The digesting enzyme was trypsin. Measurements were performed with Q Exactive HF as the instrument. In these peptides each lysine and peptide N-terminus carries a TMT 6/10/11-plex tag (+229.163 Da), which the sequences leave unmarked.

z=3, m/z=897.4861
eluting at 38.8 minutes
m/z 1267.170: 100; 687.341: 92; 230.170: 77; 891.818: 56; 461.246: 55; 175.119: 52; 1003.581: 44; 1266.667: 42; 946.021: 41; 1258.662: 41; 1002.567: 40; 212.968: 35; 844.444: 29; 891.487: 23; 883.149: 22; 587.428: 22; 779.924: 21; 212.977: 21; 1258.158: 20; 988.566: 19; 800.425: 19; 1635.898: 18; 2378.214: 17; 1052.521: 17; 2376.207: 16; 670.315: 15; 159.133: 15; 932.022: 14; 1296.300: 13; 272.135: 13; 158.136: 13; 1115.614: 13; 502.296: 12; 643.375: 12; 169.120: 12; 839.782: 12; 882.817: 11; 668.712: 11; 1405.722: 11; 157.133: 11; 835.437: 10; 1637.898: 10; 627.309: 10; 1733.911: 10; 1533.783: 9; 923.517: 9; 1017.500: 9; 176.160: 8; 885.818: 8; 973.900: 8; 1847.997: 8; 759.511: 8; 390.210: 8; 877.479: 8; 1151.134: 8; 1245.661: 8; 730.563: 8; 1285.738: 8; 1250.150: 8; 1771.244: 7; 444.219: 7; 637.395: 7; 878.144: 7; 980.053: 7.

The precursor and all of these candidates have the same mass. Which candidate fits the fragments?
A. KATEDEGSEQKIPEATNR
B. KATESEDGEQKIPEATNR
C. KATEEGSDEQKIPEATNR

Candidate A, KATEDEGSEQKIPEATNR. Ion types: b and y; matched: 20 for A, 17 for B and 17 for C.

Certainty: very high
Peaks accounted for: 175.12 = y1+; 230.17 = cleaved tag; 272.14 = y2-NH3+; 390.21 = y3+; 444.22 = y4-NH3+; 461.25 = y4+; 502.30 = b5++; 587.43 = b1+; 643.38 = y9++; 670.32 = y6-NH3+; 687.34 = y6+; 759.51 = b3+; 779.92 = y12++; 800.43 = y7+; 835.44 = y13-H2O++; 844.44 = y13++; 891.49 = p-H2O+++; 891.82 = p-NH3+++; 946.02 = b11++; 1002.57 = b12++; 1003.58 = b5+; 1052.52 = y17++; 1115.61 = b14++; 1151.13 = b15++; 1250.15 = b17-NH3++; 1285.74 = y9+; 1405.72 = b9+; 1533.78 = b10+